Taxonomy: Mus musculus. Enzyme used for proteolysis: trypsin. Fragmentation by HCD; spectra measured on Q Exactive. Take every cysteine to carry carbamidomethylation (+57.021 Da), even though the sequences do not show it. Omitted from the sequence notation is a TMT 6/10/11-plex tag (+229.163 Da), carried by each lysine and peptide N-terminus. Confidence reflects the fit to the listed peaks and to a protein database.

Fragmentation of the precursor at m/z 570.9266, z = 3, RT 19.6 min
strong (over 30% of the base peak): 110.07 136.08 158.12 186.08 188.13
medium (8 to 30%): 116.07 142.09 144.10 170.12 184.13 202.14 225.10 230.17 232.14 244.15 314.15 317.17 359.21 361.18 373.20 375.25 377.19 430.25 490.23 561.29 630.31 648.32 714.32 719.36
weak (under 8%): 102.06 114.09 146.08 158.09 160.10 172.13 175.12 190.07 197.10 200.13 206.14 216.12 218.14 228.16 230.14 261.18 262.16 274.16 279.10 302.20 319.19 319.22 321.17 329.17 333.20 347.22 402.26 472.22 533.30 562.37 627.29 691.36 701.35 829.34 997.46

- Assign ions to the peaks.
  {"y1": 175.12, "y2": 232.14, "y3": 361.18, "y4": 490.23, "y5": 627.29, "y5(2+)": 314.15, "y6": 714.32, "y7": 829.34, "b1": 359.21, "b2": 430.25, "b3": 561.29, "b4": 648.32, "b5": 719.36, "b7": 997.46, "y1-17": 158.09, "y4-18": 472.22, "b4-18": 630.31, "b5-18": 701.35, "a2": 402.26, "a3": 533.30, "a5": 691.36, "imm. E": 102.06, "imm. H": 110.07, "imm. Y": 136.08, "whole tag": 230.17}

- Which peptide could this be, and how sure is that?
  #1 EAMSAYN(deam)SHEEGR: secure, 99%

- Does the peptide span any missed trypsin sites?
  No.

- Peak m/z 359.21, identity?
  Identity of m/z 359.21: b1 - the first residue (E), charge 1+.

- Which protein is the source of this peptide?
  Glycogen debranching enzyme (Agl, F8VPN4), residues 579 to 591.